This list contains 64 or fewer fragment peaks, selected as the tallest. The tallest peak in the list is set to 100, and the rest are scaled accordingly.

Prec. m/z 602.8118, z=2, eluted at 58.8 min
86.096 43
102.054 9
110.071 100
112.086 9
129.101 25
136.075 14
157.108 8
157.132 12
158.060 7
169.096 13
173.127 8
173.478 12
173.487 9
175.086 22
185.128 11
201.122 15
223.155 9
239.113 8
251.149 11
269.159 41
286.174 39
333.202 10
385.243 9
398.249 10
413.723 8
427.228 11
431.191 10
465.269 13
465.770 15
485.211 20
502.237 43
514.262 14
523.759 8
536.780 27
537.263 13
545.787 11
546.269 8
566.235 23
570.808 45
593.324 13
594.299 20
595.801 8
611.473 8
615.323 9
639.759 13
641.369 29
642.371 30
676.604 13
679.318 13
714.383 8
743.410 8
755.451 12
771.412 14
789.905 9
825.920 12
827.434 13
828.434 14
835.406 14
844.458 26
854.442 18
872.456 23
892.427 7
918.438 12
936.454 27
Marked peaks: imm(L/I) 86.096; imm(H) 110.071; imm(R-NH3) 112.086; y2-H2O 251.149; y2 269.159; y4 427.228; b4-CH4SO 502.237; b9++ 537.263; b4 566.235; p-CH4SO++ 570.808; p-NH3++ 594.299; b5-CH4SO 615.323; b5 679.318; b7-CH4SO 771.412; b7 835.406; b8-CH4SO 872.456; b8-H2O 918.438; b8 936.454
Peptide call: RM(+15.99)FDIVGTHL
Probability: 99%
Formula: C53H85N15O15S
Mass error: +1.7 ppm
Bond coverage: 6 of 9
Neutral mass: 1203.609 Da
Order not shown by the fragments: R1-D4

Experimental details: Source species: Homo sapiens. Experimental condition: run type: fraction series; strain: SK-N-MC expressing HLA-A*02:01; material: cells; health: Ewing sarcoma; treatment: interferon gamma; dose: 100 IU/mL; time: 24 h; extract: HLA class I peptides (bb7.2 immunoprecipitation); fraction: 6. Protease digestion: not performed. Which instrument and fragmentation? Orbitrap Fusion and HCD.